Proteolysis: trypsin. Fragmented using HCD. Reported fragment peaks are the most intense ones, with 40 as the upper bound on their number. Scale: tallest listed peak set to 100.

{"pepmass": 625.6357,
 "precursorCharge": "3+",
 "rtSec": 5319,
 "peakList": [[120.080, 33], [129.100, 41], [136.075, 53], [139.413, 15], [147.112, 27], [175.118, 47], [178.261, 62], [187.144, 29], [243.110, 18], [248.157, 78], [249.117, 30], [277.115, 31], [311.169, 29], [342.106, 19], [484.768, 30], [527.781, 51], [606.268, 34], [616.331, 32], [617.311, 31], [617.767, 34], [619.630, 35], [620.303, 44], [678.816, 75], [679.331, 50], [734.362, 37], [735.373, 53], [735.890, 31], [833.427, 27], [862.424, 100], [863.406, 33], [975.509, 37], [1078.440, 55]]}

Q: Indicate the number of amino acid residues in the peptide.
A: Length: 15 residues.

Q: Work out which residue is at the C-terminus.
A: Lysine (K).

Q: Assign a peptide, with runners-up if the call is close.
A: QNYLFDNFVKENDTK (0.99)

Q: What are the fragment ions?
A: 147.112 [y1 +K], 248.157 [y2 +T], 606.268 [y5 +END], 734.362 [y6 +K], 833.427 [y7 +V], 678.816 [y11++], 735.373 [y12++ +L], 243.110 [b2 +QN], 129.100 [y1-H2O], 619.630 [precursor-H2O+++], 120.080 [Imm-F], 136.075 [Imm-Y]

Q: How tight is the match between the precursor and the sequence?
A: Theoretical m/z = 625.6355, thus error = +0.3 ppm.